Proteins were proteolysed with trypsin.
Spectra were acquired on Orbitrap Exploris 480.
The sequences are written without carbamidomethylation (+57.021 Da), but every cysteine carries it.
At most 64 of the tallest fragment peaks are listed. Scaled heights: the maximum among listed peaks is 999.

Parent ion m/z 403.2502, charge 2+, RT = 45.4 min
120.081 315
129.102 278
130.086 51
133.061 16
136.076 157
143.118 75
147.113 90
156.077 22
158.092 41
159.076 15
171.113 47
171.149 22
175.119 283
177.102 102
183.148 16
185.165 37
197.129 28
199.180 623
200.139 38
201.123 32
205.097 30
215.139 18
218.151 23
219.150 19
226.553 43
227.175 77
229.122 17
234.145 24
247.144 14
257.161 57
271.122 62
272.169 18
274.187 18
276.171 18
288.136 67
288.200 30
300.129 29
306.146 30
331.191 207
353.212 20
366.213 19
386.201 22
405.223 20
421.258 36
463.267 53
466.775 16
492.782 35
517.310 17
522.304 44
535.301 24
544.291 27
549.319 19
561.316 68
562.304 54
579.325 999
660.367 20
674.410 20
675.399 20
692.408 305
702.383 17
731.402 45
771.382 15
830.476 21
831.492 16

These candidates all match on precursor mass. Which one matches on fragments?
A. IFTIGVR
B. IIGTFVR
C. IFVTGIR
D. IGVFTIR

Final answer: B, IIGTFVR.

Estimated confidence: 99%
Assigned peaks: y(1) at 175.119; y(2) at 274.187; y(3) at 421.258; y(4) at 522.304; y(5) at 579.325; y(6) at 692.408; b(2) at 227.175; y(1)-NH3 at 158.092; y(2)-NH3 at 257.161; y(5)-H2O at 561.316; y(5)-NH3 at 562.304; a(2) at 199.180; IG-CO internal at 143.118; GT internal at 159.076; IG internal at 171.113; FV-CO internal at 219.150; FV internal at 247.144; GTF-H2O internal at 288.136; GTF internal at 306.146; immonium F at 120.081